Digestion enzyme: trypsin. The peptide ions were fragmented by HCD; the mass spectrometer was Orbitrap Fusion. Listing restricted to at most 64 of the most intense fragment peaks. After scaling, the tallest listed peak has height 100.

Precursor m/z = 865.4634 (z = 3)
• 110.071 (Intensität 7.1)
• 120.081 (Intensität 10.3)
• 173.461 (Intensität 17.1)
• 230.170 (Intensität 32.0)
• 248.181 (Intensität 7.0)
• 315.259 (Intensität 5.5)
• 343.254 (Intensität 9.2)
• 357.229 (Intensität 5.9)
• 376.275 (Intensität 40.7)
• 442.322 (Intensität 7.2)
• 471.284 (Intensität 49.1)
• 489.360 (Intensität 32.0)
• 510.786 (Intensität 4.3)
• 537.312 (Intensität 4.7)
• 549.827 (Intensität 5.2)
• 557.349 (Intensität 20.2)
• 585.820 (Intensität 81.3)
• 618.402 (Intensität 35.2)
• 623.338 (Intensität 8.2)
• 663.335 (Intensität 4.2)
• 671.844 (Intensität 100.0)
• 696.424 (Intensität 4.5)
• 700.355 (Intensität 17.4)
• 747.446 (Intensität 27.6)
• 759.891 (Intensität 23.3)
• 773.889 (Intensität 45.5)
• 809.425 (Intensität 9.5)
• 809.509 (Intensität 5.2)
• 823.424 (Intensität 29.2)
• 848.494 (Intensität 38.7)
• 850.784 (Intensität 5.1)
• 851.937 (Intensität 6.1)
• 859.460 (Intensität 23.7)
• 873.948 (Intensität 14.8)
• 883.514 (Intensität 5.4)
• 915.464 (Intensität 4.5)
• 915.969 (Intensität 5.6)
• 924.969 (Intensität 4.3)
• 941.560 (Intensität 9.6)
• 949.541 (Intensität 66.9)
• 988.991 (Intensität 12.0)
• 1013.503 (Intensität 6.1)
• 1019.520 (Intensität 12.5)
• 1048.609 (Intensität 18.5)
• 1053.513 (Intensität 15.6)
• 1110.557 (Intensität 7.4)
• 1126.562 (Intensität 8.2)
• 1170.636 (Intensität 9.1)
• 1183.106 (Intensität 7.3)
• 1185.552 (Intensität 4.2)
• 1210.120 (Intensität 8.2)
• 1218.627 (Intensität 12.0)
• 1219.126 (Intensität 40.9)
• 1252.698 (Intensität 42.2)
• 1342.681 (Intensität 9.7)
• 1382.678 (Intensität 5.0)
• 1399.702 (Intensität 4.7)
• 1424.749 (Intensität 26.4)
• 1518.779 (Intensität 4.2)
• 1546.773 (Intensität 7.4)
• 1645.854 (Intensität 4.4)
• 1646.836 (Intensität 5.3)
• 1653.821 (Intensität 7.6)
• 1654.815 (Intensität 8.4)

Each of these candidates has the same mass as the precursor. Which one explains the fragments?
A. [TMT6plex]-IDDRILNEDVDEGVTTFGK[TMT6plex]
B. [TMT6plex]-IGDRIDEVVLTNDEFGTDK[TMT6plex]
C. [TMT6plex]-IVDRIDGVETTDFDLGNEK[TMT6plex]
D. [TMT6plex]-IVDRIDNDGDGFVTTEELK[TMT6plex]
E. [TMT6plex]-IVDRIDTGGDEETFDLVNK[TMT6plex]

Option D.

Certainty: 0.99
Interpreted peaks:
* 376.275 = y1+
* 489.360 = y2+
* 618.402 = y3+
* 747.446 = y4+
* 848.494 = y5+
* 949.541 = y6+
* 1048.609 = y7+
* 1252.698 = y9+
* 1424.749 = y11+
* 1653.821 = y13+
* 1019.520 = y16++
* 1126.562 = y18++
* 343.254 = b1+
* 442.322 = b2+
* 557.349 = b3+
* 357.229 = b4++
* 941.560 = b6+
* 471.284 = b6++
* 1170.636 = b8+
* 585.820 = b8++
* 1342.681 = b10+
* 671.844 = b10++
* 1399.702 = b11+
* 700.355 = b11++
* 1546.773 = b12+
* 773.889 = b12++
* 1645.854 = b13+
* 823.424 = b13++
* 873.948 = b14++
* 988.991 = b16++
* 1053.513 = b17++
* 696.424 = b4-NH3+
* 809.509 = b5-NH3+
* 663.335 = b10-NH3++
* 1382.678 = b11-NH3+
* 915.464 = b15-H2O++
* 315.259 = a1+
* 1518.779 = a12+
* 859.460 = parent-H2O+++
* 120.081 = immonium F
* 230.170 = whole tag
* 915.969 = b15-H2O++ M+1
* 1654.815 = y13+ M+1